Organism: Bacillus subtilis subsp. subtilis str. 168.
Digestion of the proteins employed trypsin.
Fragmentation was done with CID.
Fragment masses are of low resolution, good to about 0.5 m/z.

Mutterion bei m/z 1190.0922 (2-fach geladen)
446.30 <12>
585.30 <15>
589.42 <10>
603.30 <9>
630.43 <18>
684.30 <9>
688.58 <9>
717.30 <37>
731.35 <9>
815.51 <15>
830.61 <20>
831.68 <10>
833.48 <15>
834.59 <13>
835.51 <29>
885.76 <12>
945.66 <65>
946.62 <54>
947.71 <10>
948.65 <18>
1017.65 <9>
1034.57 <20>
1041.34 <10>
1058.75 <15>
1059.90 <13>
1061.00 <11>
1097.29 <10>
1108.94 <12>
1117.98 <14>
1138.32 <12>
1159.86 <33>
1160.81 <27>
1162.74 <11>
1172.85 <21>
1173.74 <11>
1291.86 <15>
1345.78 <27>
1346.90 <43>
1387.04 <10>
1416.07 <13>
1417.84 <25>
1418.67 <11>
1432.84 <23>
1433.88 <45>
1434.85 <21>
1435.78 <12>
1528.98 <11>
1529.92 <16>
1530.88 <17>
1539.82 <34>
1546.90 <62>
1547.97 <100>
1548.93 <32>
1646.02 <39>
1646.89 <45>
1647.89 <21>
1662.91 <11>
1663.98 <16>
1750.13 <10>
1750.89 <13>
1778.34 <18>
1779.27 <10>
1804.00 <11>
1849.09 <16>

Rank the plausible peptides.
ADLTMAMVNSGETIDLSAIEGIK (confident, 99%)

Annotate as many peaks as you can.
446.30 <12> [y4]
585.30 <15> [b6-18]
589.42 <10> [unknown]
603.30 <9> [b6]
630.43 <18> [y6]
684.30 <9> [unknown]
688.58 <9> [unknown]
717.30 <37> [y14^2+]
731.35 <9> [unknown]
815.51 <15> [b8-18]
830.61 <20> [y8]
831.68 <10> [y8 isotope]
833.48 <15> [b8]
834.59 <13> [unknown]
835.51 <29> [unknown]
885.76 <12> [unknown]
945.66 <65> [y9]
946.62 <54> [unknown]
947.71 <10> [unknown]
948.65 <18> [unknown]
1017.65 <9> [b10-17]
1034.57 <20> [b10]
1041.34 <10> [unknown]
1058.75 <15> [y10]
1059.90 <13> [unknown]
1061.00 <11> [unknown]
1097.29 <10> [y21^2+]
1108.94 <12> [unknown]
1117.98 <14> [unknown]
1138.32 <12> [unknown]
1159.86 <33> [y11]
1160.81 <27> [y11 isotope]
1162.74 <11> [unknown]
1172.85 <21> [unknown]
1173.74 <11> [unknown]
1291.86 <15> [unknown]
1345.78 <27> [y13]
1346.90 <43> [unknown]
1387.04 <10> [unknown]
1416.07 <13> [unknown]
1417.84 <25> [unknown]
1418.67 <11> [unknown]
1432.84 <23> [y14]
1433.88 <45> [unknown]
1434.85 <21> [unknown]
1435.78 <12> [unknown]
1528.98 <11> [unknown]
1529.92 <16> [unknown]
1530.88 <17> [unknown]
1539.82 <34> [unknown]
1546.90 <62> [y15]
1547.97 <100> [unknown]
1548.93 <32> [unknown]
1646.02 <39> [y16]
1646.89 <45> [y16 isotope]
1647.89 <21> [unknown]
1662.91 <11> [b16]
1663.98 <16> [unknown]
1750.13 <10> [unknown]
1750.89 <13> [unknown]
1778.34 <18> [unknown]
1779.27 <10> [unknown]
1804.00 <11> [b18-17]
1849.09 <16> [unknown]